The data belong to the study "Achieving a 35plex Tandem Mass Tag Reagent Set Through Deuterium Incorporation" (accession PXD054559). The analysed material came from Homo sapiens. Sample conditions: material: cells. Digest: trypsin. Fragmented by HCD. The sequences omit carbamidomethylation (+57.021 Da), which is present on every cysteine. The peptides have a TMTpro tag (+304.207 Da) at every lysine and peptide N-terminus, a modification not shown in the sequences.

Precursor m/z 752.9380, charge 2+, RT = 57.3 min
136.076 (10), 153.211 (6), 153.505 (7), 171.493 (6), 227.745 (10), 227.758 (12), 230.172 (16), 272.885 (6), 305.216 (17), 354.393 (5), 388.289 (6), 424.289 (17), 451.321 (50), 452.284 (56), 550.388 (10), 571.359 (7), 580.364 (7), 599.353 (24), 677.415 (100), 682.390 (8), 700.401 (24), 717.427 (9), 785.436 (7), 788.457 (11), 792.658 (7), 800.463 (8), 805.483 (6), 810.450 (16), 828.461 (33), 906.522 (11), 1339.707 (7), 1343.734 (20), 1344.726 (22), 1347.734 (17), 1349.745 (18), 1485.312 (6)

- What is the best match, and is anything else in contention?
  1) FFTQPEK [99%]

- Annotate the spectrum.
  tag ion	305.22
a1	424.29
y1	451.32
b1	452.28
a2	571.36
y2	580.36
b2	599.35
y3	677.42
b3-H2O	682.39
b3	700.40
a4	800.46
y4	805.48
b4-H2O	810.45
b4	828.46
y5	906.52

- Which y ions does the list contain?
  y1, y2, y3, y4 and y5.